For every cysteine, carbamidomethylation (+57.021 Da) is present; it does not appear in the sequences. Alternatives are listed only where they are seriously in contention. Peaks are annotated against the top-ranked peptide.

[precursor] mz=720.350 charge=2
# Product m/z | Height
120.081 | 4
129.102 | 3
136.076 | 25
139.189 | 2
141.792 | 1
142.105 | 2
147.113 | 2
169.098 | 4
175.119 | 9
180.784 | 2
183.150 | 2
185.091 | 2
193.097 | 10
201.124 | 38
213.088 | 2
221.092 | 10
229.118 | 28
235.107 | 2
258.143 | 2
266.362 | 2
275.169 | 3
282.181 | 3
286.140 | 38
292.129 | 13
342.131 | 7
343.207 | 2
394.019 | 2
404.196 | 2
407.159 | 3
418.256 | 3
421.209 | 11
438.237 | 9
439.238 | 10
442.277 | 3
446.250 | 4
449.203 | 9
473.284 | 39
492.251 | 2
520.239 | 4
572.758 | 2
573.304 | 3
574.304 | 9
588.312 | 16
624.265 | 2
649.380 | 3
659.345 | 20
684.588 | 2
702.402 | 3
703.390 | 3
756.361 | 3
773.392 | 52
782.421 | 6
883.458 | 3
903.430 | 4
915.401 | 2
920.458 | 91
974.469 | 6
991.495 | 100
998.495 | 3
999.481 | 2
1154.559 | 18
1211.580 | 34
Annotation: 175.119 = y1 +R, 473.284 = y4 +GQL, 588.312 = y5 +D, 659.345 = y6 +A, 773.392 = y7 +N, 920.458 = y8 +F, 991.495 = y9 +A, 1154.559 = y10 +Y, 1211.580 = y11 +G, 229.118 = b2 +DL, 286.140 = b3 +G, 449.203 = b4 +Y, 520.239 = b5 +A, 756.361 = y7-NH3, 903.430 = y8-NH3, 974.469 = y9-NH3, 201.124 = a2, 258.143 = a3, 421.209 = a4, 193.097 = internal GY-CO, 221.092 = internal GY, 235.107 = internal YA, 292.129 = internal GYA, 404.196 = internal AFNA, 120.081 = imm F, 136.076 = imm Y
Peptide call: DLGYAFNADGQLR - 99%
Chemical formula: C63H94N18O21
Calculated monoisotopic mass: 1438.6841 Da
Intensity explained: 83%
Bonds covered: 9 of 12
Protein: FAM172 family protein homolog CG10038 (LOC113493804, A0A7E5VH27)
Residues: 47-59
Precursor neutral mass: 1438.685 Da
Order not fixed by the main ion series: D1-L2, G10-L12

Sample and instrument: Species in the dataset: Spodoptera frugiperda and Trichoplusia ni. Sample conditions: strain: High Five; material: cells; extract: tryptic peptides, high pH reversed-phase prefractionated; method: MaxQuant Andromeda peak list, HCD FTMS. The peptides come from proteins digested with trypsin. Fragment peaks have been charge-reduced to 1+ wherever their charge could be determined.